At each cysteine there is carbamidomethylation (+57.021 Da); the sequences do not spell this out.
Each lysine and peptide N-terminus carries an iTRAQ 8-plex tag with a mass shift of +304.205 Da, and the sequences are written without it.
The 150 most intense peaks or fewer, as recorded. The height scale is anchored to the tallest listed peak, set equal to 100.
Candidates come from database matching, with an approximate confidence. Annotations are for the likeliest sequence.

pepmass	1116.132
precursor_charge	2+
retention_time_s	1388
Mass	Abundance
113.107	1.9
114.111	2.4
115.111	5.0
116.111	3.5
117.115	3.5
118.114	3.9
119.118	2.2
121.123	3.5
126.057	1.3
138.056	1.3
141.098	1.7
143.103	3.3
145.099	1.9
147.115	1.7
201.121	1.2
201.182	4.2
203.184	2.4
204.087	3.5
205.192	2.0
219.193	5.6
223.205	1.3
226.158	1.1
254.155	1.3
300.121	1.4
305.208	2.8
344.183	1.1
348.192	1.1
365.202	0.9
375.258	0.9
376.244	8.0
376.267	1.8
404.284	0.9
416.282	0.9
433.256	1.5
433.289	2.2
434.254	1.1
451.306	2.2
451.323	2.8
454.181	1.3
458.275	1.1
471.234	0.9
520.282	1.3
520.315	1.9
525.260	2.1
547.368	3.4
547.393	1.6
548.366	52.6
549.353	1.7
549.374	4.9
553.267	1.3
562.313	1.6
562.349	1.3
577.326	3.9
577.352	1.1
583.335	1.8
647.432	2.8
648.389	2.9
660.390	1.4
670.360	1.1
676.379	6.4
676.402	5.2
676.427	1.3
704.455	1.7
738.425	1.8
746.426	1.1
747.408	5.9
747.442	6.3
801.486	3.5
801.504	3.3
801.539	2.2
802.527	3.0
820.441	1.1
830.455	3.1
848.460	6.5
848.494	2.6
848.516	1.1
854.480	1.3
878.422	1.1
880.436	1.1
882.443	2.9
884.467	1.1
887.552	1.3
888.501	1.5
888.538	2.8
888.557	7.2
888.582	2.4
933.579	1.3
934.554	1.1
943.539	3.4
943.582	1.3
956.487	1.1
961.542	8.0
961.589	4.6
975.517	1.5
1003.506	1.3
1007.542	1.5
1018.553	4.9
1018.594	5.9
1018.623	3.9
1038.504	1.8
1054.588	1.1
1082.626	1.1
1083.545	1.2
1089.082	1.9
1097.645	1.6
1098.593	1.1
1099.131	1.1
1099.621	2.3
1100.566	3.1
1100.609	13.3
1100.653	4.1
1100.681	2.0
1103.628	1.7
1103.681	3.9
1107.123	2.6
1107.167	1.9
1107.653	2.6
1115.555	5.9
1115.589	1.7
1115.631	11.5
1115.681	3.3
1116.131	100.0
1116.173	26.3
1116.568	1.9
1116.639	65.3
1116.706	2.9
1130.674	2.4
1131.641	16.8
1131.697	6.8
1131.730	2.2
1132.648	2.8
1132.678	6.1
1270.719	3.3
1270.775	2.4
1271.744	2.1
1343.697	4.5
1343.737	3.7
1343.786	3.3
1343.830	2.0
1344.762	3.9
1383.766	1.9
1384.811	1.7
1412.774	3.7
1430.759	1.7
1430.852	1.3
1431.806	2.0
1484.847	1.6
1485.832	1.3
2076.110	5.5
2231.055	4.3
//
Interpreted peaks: 113.11 = reporter; 114.11 = reporter; 115.11 = reporter; 116.11 = reporter; 117.12 = reporter; 118.11 = reporter; 119.12 = reporter; 121.12 = reporter; 305.21 = whole tag; 376.24 = b1; 451.32 = y1; 548.37 = y2; 549.37 = y2 isotope; 577.33 = b4; 647.43 = y3; 648.39 = a5; 676.40 = b5; 704.46 = y4; 747.44 = b6; 801.50 = y5; 830.46 = b7-H2O; 848.49 = b7; 888.54 = y6; 943.54 = b8-H2O; 961.54 = b8; 1018.59 = b9; 1082.63 = y8-H2O; 1100.61 = y8; 1107.12 = prec-H2O++; 1107.65 = prec-NH3++; 1116.13 = prec++; 1116.64 = prec++ isotope; 1131.64 = b10; 1132.65 = b10 isotope; 1270.72 = y10; 1343.74 = b12; 1412.77 = b13-H2O; 1430.76 = b13; 1484.85 = y12
Putative IDs: {"AGSGVATLGLPDSPGVPK": "very strong, 99%"}
Modifications: only the fixed ones | Chemical formula: C85[13C]14H167N25[15N]2O30 | Intensity explained: 56% | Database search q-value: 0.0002 | Taxon: Arachis hypogaea | Order not shown by the fragments: G2-G4, P11-D12

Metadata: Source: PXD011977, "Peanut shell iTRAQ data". The material is from Arachis hypogaea. Experimental condition: run type: fraction series; material: shell; extract: high-pH reversed-phase peptide fraction; itraq channels: mixed treatment conditions. For digestion, trypsin was used. MS instrument: TripleTOF 5600.